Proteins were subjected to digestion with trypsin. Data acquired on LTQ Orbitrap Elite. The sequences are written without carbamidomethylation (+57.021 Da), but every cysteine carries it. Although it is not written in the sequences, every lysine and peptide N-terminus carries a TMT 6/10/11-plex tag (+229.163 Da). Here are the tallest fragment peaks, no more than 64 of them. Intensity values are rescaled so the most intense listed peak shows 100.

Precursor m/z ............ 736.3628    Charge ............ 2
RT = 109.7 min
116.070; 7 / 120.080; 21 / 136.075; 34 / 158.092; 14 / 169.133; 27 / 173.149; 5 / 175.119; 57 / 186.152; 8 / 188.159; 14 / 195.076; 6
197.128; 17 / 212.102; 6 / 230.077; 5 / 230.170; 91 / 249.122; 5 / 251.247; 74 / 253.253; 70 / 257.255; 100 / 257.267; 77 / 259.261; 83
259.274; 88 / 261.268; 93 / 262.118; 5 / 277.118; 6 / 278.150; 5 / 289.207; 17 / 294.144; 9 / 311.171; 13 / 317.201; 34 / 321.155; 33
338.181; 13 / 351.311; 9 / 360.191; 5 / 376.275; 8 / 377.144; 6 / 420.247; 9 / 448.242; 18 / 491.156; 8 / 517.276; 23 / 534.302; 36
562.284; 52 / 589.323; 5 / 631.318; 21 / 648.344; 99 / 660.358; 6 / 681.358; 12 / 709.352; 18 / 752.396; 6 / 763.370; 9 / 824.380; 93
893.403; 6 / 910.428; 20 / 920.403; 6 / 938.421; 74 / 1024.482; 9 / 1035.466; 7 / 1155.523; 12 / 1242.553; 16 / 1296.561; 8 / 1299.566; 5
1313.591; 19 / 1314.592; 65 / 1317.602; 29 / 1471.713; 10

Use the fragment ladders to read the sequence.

A precursor at m/z 736.3628 with charge 2+ means a neutral mass of 1470.711 Da.

With water plus a proton (19.018) as the starting point, the y ladder from the C-terminus reads:
y1 175.119: +156.101 = R
y2 338.181: +163.062 = Y
y4 534.302: +196.121 = tentatively P + V, order unknown
y5 648.344: +114.042 = N
y6 763.370: +115.026 = D
y8 1024.482: +261.112 = tentatively F + N, order unknown
y9 1155.523: +131.041 = M
What remains between the final y ion and the whole peptide (MH+)? 316.20 = S with the terminal +229.16

b series, read from the N-terminus, beginning at a proton (1.007):
b1 317.201: +316.194 = S with the terminal +229.16
b2 448.242: +131.041 = M
b3 562.284: +114.042 = N
b4 709.352: +147.068 = F
b5 824.380: +115.028 = D
b6 938.421: +114.041 = N
b7 1035.466: +97.045 = P
The whole peptide (MH+ - H2O) lies 418.24 above the last b ion, matching a gap of unknown composition

Given the precursor mass, the b ion at 1035.466 and the y ion at 338.181 break bonds that are 99.08 apart: V

The peptide that matches is SMNFDNPVYR, with a calculated mass of 1470.713 Da.

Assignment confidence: 99%
Assigned peaks:
- 648.344: y5
- 824.380: b5
- 230.170: whole tag
- 938.421: b6
- 175.119: y1
- 562.284: b3
- 534.302: y4
- 317.201: b1
- 136.075: imm Y
- 321.155: y2-17
- 169.133: internal-PV-28
- 517.276: y4-17
- 120.080: imm F
- 631.318: y5-17
- 910.428: a6
- 709.352: b4
- 448.242: b2
- 197.128: internal-PV
- 289.207: a1
- 158.092: y1-17
- 338.181: y2
- 311.171: internal-NPV
- 681.358: a4
- 1155.523: y9
- 1471.713: precursor
- 1024.482: y8
- 763.370: y6
- 420.247: a2
- 1035.466: b7
- 377.144: internal-NFD
- 212.102: internal-NP
- 920.403: b6-18
- 360.191: internal-PVY
- 262.118: internal-NF
- 230.077: internal-DN